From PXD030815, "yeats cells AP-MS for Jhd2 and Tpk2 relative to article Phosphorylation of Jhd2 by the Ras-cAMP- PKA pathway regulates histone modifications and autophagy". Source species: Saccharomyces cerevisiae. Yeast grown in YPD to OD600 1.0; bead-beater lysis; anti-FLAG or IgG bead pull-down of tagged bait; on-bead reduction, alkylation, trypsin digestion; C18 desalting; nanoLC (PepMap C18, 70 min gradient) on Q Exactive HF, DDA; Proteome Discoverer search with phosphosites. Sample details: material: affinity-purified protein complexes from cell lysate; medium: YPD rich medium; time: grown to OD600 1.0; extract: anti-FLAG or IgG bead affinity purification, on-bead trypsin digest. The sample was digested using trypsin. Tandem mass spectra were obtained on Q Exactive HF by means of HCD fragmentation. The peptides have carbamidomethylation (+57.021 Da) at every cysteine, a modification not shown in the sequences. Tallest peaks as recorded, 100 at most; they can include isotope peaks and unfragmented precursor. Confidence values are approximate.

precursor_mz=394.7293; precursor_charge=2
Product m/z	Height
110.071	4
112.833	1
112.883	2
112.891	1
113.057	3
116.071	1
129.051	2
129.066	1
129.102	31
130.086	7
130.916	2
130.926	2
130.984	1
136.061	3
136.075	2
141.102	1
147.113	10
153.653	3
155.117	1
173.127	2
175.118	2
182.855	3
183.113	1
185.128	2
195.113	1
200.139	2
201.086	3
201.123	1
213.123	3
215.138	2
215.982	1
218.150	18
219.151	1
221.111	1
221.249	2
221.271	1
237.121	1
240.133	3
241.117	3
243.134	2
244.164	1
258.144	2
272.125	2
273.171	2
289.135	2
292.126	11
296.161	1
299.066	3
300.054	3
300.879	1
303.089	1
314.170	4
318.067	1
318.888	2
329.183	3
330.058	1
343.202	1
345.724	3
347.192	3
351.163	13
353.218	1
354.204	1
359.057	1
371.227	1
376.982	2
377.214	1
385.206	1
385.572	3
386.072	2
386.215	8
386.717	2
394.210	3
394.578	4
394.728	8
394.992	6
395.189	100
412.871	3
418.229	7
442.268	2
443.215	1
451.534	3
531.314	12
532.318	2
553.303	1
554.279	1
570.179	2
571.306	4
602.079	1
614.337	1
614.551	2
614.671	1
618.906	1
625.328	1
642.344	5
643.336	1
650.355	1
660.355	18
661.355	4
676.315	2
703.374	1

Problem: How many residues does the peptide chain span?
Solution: 7 amino acid residues.

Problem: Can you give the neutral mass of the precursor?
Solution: Subtract 1.00728 from the m/z and multiply the result by 2: 787.444 Da.

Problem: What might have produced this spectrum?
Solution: {"KEIAEAK": 0.99}

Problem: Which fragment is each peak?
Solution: 129.102 [y1-H2O] | 130.086 [y1-NH3] | 147.113 [y1] | 185.128 [internal IA] | 200.139 [y2-H2O] | 201.086 [internal AE] | 201.123 [y2-NH3] | 213.123 [b4-NH3++] | 215.138 [internal EI-CO] | 218.150 [y2] | 219.151 [y2 isotope] | 240.133 [b2-H2O] | 241.117 [b2-NH3] | 243.134 [internal EI] | 258.144 [b2] | 272.125 [internal AEA] | 296.161 [internal EIA-H2O] | 314.170 [internal EIA] | 329.183 [y3-H2O] | 347.192 [y3] | 353.218 [b3-H2O] | 354.204 [b3-NH3] | 371.227 [b3] | 385.206 [internal IAEA] | 386.215 [precursor-NH3++] | 386.717 [precursor-NH3++ isotope] | 394.728 [precursor++] | 418.229 [y4] | 442.268 [b4] | 443.215 [internal EIAE] | 531.314 [y5] | 532.318 [y5 isotope] | 553.303 [b5-H2O] | 554.279 [b5-NH3] | 571.306 [b5] | 642.344 [b6] | 643.336 [y6-NH3] | 660.355 [y6] | 661.355 [y6 isotope]

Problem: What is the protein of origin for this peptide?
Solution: Ribosome-associated molecular chaperone SSB2 (SSB2, P40150), residues 130 to 136 (shared; other genes: 1).

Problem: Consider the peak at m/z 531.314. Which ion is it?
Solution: m/z 531.314, ion y5, the last 5 residues (IAEAK), charge 1+.

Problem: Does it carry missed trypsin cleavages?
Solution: The sequence shows 1: after K1.

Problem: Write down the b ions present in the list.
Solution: b2, b3, b4, b5 and b6.